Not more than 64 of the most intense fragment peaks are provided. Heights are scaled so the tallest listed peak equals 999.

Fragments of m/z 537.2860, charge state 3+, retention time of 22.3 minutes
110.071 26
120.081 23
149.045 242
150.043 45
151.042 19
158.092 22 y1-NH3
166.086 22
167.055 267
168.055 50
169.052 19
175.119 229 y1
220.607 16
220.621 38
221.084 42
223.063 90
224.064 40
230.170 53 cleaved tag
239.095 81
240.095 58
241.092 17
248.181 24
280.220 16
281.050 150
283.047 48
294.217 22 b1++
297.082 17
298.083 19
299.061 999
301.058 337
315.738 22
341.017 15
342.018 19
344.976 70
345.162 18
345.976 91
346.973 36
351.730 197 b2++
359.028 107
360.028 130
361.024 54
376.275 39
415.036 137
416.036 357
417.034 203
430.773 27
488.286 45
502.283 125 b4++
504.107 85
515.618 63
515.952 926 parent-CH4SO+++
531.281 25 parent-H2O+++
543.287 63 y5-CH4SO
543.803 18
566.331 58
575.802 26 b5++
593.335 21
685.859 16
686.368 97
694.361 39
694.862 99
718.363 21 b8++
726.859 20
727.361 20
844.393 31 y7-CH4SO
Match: [TMT6plex]-K[TMT6plex]DWDM[Oxidation]VADR - 90%
PTMs: a TMT 6/10/11-plex tag on the N-terminus, a TMT 6/10/11-plex tag on K1 and oxidation on M5
Precursor error: +1.6 ppm
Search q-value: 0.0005
Observed mass: 1608.836 Da
Residues whose order the peaks leave open: W3-D4, V6-D8

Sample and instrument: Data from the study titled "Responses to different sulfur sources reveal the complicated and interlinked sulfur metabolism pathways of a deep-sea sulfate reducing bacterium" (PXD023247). Source organism: Oceanidesulfovibrio marinus. Cells lysed by sonication in 8 M urea; reduced, alkylated, trypsin digested; TMT labelled, pooled; high-pH reverse-phase fractionation; nanoLC-MS/MS on Q Exactive Plus, NSI positive mode, data-dependent acquisition. The sample: run type: fraction series; strain: CS1; material: cells. The proteins were cleaved with trypsin. The spectra come from Q Exactive Plus, and fragmentation was by HCD.